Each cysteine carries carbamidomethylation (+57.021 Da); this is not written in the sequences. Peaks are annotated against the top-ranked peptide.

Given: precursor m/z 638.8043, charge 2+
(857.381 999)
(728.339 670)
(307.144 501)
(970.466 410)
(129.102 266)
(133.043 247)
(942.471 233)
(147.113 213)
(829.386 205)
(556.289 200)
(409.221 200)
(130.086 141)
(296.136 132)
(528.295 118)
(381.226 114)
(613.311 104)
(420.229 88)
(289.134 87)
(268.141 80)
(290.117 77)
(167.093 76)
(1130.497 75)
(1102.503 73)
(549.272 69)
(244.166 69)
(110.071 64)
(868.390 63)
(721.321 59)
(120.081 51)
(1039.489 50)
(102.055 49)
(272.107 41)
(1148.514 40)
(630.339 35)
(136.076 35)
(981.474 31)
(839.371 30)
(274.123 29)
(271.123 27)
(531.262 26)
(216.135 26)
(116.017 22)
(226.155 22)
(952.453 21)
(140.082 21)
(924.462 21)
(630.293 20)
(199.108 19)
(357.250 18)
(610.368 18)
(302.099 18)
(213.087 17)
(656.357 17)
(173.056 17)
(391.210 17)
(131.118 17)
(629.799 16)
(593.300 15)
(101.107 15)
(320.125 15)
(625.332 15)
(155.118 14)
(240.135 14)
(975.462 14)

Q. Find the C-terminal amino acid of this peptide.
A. Lysine [K].

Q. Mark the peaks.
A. y1 147.113 | y2 307.144 | y3 420.229 | y8 1148.514 | b6 857.381 | b7 970.466 | b8 1130.497 | y1-18 129.102 | y1-17 130.086 | y2-18 289.134 | y2-17 290.117 | b6-18 839.371 | b7-18 952.453 | a1 101.107 | a6 829.386 | a7 942.471 | a8 1102.503 | parent-18^2+ 629.799 | parent-17^2+ 630.293 | internal LC 274.123 | Imm-E 102.055 | Imm-C(cam) 133.043 | Imm-Y 136.076

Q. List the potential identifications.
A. KIDEY[Phospho]KLCK (almost certain, 99%)

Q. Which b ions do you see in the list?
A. b6, b7 and b8.